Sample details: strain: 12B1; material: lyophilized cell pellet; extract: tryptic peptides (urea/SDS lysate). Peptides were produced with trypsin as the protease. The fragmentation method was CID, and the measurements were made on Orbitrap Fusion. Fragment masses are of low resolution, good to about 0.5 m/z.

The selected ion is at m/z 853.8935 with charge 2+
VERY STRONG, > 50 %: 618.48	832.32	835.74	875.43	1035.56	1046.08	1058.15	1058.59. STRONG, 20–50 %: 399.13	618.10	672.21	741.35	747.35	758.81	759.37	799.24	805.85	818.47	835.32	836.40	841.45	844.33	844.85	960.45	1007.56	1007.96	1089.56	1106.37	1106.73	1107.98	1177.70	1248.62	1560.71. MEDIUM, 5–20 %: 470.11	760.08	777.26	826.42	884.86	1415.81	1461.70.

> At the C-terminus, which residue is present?
Lysine, i.e. K.

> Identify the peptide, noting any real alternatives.
LSEEAAAC[+57.0215]GAEGSDLVK (confidence 99%)

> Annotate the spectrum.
{"618.48": "y6", "672.21": "b7", "747.35": "y7", "818.47": "y8", "832.32": "b8", "844.85": "precursor-H2O(2+)", "875.43": "y9", "960.45": "b10", "1035.56": "y10", "1089.56": "b11", "1106.37": "y11", "1177.70": "y12", "1248.62": "y13", "1461.70": "b15", "1560.71": "b16"}

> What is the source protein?
Uncharacterized protein (AB1Y20_003476, A0AB34JEL9), residues 180 to 196.

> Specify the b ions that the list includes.
b7, b8, b10, b11, b15 and b16.

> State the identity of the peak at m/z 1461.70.
m/z 1461.70 corresponds to b15, i.e. the first 15 residues (LSEEAAACGAEGSDL), charge 1+.